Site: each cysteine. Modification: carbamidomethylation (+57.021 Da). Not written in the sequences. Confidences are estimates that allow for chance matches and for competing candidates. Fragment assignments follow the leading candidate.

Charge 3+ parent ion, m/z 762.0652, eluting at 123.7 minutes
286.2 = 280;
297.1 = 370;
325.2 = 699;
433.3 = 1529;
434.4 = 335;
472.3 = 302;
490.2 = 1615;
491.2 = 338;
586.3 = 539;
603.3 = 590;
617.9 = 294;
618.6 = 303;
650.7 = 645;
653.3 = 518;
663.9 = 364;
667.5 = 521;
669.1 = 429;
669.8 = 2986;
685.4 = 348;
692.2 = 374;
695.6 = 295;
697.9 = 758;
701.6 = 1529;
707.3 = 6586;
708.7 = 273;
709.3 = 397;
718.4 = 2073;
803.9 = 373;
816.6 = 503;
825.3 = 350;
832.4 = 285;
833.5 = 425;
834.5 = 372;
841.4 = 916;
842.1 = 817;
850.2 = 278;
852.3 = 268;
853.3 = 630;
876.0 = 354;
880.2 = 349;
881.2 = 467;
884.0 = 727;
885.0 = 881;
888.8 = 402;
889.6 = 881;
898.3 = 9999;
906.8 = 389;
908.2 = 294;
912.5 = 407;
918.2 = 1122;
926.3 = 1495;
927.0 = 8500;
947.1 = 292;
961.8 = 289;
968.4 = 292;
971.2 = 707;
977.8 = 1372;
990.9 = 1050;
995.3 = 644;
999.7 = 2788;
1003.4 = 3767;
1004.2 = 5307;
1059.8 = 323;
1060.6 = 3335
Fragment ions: 433.3 = y4 | 490.2 = y5 | 603.3 = y6 | 667.5 = b11 2+ | 841.4 = b14 2+ | 898.3 = b15 2+ | 927.0 = b16 2+ | 1003.4 = b18 2+ | 707.3 = b19 3+ | 434.4 = y4 13C | 491.2 = y5 13C
Possible peptides:
1. DMKLLNVLSRYTSCIGPGLF	highly likely, 90%
Mods: only the fixed ones
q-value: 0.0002
Source protein: Probable 5-methyltetrahydropteroyltriglutamate--homocysteine methyltransferase (met26, Q9UT19)
Neutral mass: 2283.174 Da
Order taken from the database: D1-Y11, T12-C14, P17-G18

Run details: The sample comes from Schizosaccharomyces pombe OY26. Conditions of this sample: strain: oy26; material: whole cell lysate; extract: in-gel digest with AspN. Protein cleavage by Asp-N. These are CID spectra acquired on LTQ Orbitrap Elite. Fragment tolerance: 0.5 m/z.